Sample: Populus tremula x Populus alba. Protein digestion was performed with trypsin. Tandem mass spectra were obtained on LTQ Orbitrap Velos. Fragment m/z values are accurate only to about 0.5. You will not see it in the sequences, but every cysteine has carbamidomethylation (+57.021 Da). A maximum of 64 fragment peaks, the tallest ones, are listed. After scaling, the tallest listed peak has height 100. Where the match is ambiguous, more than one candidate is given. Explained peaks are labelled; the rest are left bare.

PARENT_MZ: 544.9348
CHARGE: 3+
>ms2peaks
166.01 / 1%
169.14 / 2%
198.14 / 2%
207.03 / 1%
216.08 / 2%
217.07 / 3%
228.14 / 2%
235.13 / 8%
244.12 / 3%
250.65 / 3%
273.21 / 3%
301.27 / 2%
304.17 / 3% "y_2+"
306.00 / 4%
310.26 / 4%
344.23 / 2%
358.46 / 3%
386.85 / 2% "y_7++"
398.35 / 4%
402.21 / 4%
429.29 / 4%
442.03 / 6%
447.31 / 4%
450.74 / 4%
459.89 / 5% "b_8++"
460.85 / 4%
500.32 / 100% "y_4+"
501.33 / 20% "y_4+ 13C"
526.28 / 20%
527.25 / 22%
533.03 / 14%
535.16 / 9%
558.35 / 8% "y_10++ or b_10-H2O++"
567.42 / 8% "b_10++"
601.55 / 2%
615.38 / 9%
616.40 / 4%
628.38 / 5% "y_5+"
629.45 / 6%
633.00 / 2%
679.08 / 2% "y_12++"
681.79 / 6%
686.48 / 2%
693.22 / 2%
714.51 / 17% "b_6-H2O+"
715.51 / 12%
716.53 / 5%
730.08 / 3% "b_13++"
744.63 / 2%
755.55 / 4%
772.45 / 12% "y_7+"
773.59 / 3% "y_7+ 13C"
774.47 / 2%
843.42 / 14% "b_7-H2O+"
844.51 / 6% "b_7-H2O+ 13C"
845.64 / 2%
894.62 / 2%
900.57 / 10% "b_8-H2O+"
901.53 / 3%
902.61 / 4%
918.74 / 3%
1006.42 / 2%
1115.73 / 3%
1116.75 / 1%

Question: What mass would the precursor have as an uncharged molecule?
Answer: Computed: 1631.783 Da. Method: (m/z − 1.00728) × 3.

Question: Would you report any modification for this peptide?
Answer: Reportable modification: yes; oxidation on M2.

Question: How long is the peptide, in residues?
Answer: The peptide is 14 residues long.

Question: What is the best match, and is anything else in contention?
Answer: EM(ox)KLDVEGSQPVER 99%

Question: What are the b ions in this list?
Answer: b8, b10 and b13.